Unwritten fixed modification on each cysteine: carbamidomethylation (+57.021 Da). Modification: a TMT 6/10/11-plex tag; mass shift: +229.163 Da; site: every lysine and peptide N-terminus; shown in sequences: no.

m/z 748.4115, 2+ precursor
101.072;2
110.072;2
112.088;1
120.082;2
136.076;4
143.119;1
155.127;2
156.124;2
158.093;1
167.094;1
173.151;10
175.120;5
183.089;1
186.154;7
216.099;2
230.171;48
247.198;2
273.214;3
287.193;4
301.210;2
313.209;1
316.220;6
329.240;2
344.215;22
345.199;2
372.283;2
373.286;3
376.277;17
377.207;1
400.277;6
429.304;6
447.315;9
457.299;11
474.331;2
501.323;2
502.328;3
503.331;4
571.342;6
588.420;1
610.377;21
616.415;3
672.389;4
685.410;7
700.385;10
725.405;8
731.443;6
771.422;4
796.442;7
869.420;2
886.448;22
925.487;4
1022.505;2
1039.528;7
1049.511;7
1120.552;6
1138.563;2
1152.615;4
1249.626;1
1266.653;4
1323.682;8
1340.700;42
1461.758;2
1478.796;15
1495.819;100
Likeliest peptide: NLNEADYAK (very high, 99%)
Mods: only the fixed ones; Formula: C60[13C]8H108N14[15N]2O21; Monoisotopic mass: 1494.8084 Da; Bonds covered: 8 of 8; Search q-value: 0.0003; Protein: Aminotransferase (asdA, Q0K7D7); Cleavage: one end was not made by the enzyme; Residues whose order the peaks leave open: none
Interpreted peaks:
p 1495.819
whole tag 230.171
b6 886.448
b1 344.215
y3 610.377
y1 376.277
b2 457.299
b4 700.385
y2 447.315
y4 725.405
y5 796.442
b7 1049.511
y7 1039.528
a1 316.220
a2 429.304
b3 571.342
b8 1120.552
a4 672.389
b5 771.422
y8 1152.615
Imm-Y 136.076
y6 925.487
b6-NH3 869.420
y7-NH3 1022.505

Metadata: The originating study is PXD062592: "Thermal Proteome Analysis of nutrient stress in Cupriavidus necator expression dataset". The specimen is from Cupriavidus necator H16. The study examines how Cupriavidus necator H16 responds to nitrogen limitation, which induces PHA bioplastic production. Cells were grown 48 h in minimal gluconate medium with full or limited ammonium. They were compared by expression proteomics and by TMT-labelled thermal proteome profiling of intact cells across a heat gradient. Conditions of this sample: strain: H16; material: cells. Digestion protease: trypsin. Acquisition instrument: Q Exactive. Fragments with a clear isotope pattern were recalculated as singly charged ions.